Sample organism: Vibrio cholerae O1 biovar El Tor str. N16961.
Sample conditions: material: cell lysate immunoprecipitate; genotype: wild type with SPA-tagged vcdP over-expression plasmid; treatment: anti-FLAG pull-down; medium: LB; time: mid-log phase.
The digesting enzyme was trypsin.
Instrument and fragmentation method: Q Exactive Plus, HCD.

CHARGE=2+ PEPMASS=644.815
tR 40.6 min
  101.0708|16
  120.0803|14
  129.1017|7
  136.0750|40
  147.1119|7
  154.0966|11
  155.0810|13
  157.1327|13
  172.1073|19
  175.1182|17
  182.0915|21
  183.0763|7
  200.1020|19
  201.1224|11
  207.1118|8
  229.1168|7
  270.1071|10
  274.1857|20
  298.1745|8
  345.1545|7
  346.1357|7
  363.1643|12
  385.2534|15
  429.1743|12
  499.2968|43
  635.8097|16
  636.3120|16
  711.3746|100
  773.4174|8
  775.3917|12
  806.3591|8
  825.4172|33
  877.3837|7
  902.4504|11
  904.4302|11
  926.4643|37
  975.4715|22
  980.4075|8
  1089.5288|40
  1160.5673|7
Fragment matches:
101.0708	a(1)+
136.0750	Y immonium
172.1073	a(2)+
175.1182	y(1)+
182.0915	b(2)-H2O+
183.0763	b(2)-NH3+
200.1020	b(2)+
345.1545	b(3)-H2O+
346.1357	b(3)-NH3+
363.1643	b(3)+
385.2534	y(3)+
499.2968	y(4)+
635.8097	parent-H2O++
636.3120	parent-H2O++ 13C
711.3746	y(6)+
825.4172	y(7)+
926.4643	y(8)+
1089.5288	y(9)+
1160.5673	y(10)+
Call: QAYTNPDNPLR 99%
PTMs: none; Formula: C55H85N17O19; Calculated mass: 1287.6208 Da; Share of listed intensity explained: 68%; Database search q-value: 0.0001